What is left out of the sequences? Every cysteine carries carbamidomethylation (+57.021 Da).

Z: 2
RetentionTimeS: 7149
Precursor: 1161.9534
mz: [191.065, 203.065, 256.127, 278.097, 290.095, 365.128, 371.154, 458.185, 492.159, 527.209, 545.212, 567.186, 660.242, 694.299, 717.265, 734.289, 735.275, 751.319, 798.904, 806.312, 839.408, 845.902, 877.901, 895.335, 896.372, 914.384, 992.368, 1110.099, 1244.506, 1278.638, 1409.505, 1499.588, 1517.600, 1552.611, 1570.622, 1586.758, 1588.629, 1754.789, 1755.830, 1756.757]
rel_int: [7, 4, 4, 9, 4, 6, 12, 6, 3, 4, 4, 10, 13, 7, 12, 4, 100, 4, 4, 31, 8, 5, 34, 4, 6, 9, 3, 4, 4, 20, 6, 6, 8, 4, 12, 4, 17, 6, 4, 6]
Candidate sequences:
1. YADSSGLGYSQDSGEAPASDSSN(deam)G, 85%
2. other, 15%
Chemical formula: C93H135N25O45 | Calculated mass: 2321.9044 Da | Mass error: -5.2 ppm | Matched intensity: 67% | Backbone bonds with an ion: 11 of 23 | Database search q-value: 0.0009 | Measured neutral mass: 2321.892 Da | Residues whose order the peaks leave open: Y1-L7, S10-D12, G14-E15, P17-A18, S19-D20, N23-G24
Matched peaks:
m/z 191.065: y2
m/z 203.065: internal DS
m/z 256.127: internal PAS
m/z 278.097: y3
m/z 290.095: internal DSS
m/z 365.128: y4
m/z 371.154: internal PASD
m/z 458.185: internal PASDS
m/z 567.186: y6
m/z 694.299: b7
m/z 717.265: y8-H2O
m/z 735.275: y8
m/z 751.319: b8
m/z 806.312: y9
m/z 896.372: b9-H2O
m/z 914.384: b9
m/z 992.368: y11
m/z 1244.506: b12
m/z 1499.588: b15-H2O
m/z 1517.600: b15
m/z 1570.622: b16-H2O
m/z 1588.629: b16

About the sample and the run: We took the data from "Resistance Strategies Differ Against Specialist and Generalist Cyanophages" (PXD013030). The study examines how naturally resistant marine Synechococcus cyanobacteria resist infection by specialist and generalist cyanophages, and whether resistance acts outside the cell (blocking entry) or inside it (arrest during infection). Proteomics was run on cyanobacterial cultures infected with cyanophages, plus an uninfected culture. Conditions of this sample: organism: Synechococcus; treatment: cyanophage infection. Enzyme used for proteolysis: trypsin. Mass spectrometer: Q Exactive. Fragmentation method: HCD.